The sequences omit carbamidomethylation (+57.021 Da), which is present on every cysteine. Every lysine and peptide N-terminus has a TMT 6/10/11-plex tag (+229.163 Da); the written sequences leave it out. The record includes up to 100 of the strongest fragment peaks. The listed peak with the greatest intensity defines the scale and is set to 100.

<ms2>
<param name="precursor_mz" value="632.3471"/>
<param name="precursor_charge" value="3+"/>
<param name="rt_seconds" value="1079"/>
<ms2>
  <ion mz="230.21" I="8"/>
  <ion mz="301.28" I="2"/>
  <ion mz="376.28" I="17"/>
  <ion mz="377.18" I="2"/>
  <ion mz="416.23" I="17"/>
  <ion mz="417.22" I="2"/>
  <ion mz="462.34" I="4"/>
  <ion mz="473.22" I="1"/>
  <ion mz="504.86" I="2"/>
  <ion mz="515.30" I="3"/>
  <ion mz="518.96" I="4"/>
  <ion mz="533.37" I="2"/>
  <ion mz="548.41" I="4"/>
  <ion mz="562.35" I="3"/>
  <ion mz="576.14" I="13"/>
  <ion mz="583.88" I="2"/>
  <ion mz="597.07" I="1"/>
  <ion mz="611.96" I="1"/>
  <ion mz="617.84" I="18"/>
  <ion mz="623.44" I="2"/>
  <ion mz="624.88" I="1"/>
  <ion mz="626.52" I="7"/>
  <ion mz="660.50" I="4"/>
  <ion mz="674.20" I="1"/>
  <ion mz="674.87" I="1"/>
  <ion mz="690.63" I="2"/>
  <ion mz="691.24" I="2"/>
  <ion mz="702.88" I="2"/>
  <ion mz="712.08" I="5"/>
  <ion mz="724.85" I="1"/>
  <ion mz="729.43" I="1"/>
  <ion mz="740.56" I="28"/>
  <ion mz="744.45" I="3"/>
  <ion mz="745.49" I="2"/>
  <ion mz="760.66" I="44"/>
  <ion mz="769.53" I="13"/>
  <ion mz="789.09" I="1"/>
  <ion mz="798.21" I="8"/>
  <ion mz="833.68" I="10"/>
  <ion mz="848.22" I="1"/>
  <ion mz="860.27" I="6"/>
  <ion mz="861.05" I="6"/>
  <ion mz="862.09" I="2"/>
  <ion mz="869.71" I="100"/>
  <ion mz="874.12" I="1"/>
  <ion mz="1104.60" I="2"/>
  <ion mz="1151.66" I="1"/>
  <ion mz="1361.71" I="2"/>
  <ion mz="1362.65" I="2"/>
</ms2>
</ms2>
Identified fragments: nothing assigned
Sequences that fit: no reliable match

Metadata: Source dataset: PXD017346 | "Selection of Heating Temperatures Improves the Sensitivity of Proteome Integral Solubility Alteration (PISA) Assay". Sample species: Homo sapiens. Experimental condition: material: cell line lysate. The sample was digested using trypsin. Which instrument and fragmentation? Orbitrap Fusion and CID. MS2 resolution: low (0.5 m/z tolerance).